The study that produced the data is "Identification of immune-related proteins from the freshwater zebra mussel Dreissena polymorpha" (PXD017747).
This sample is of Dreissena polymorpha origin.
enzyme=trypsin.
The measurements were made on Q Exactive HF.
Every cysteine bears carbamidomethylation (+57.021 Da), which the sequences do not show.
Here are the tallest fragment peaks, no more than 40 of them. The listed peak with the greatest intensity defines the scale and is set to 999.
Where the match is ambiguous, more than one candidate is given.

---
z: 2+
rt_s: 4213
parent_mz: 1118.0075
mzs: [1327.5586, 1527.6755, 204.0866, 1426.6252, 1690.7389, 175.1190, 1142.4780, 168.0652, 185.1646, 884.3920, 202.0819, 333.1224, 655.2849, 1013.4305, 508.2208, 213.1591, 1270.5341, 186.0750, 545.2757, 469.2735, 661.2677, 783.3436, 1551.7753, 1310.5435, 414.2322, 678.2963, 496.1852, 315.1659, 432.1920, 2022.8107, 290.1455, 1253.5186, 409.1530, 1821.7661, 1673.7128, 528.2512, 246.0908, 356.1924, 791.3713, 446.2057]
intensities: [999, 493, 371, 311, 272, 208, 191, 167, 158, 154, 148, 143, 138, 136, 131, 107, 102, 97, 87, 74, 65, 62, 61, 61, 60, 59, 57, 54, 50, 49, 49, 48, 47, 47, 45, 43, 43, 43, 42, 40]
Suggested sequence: VISNMYTVGQEETQFSMDR (secure)
Mods: none | Precursor mass error: +0.9 ppm | Backbone bonds with an ion: 15 of 18 | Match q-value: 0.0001 | Protein match: Uncharacterized protein (DPMN_001002, A0A9D4MJ36) | Protein positions: 166-184
Fragment ions:
y1: 175.1190
y2: 290.1455
y4: 508.2208
y5: 655.2849
y6: 783.3436
y7: 884.3920
y8: 1013.4305
y9: 1142.4780
y10: 1270.5341
y11: 1327.5586
y12: 1426.6252
y13: 1527.6755
y14: 1690.7389
y15: 1821.7661
b2: 213.1591
b4: 414.2322
b5: 545.2757
y10-NH3: 1253.5186
y11-NH3: 1310.5435
y14-NH3: 1673.7128
b5-NH3: 528.2512
b7-H2O: 791.3713
a2: 185.1646
int(SN): 202.0819
int(NM): 246.0908
int(ISN): 315.1659
int(SNM): 333.1224
int(NMY): 409.1530
int(ISNM): 446.2057
int(SNMY): 496.1852